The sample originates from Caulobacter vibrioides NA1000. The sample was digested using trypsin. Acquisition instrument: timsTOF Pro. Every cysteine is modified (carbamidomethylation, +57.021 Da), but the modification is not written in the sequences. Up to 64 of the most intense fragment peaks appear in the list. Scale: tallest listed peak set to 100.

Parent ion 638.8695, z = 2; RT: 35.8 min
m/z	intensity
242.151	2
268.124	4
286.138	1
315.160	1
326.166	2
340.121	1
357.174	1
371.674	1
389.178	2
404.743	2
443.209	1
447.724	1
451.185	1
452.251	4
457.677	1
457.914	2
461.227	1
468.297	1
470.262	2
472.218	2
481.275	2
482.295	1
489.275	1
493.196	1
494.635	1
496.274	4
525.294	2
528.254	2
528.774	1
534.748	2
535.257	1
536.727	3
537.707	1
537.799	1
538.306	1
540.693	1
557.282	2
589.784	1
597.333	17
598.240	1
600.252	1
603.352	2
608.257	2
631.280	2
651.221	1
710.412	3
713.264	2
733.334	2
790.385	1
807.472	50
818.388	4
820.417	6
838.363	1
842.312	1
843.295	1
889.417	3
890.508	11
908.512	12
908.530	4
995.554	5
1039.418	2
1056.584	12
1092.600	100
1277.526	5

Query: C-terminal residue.
R, arginine.

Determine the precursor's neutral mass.
Subtract 1.00728 from the m/z and multiply the result by 2: 1275.724 Da.

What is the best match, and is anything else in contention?
ALPSTPLPEVPR
Reliability: secure

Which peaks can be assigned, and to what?
y10 = 1092.600; y7 = 807.472; y5 = 597.333; y8 = 908.512; y8-H2O = 890.508; y9 = 995.554; internal PSTPL = 496.274; b5-H2O = 452.251; y6 = 710.412; y11++ = 603.352; b5 = 470.262; y10-H2O++ isotope = 538.306; internal PST = 286.138; y10-H2O++ = 537.799; y9-H2O++ = 489.275

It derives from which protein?
Phenylalanine--tRNA ligase beta subunit (pheT, Q9A9E5), residues 474 to 485.

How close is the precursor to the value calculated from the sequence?
Compared with the calculated m/z (638.8666), the error amounts to +4.5 ppm.

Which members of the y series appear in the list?
y5, y6, y7, y8, y9, y10 and y11.

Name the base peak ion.
m/z 1092.600 is assigned as y10, that is, the last 10 residues (PSTPLPEVPR), charge 1+.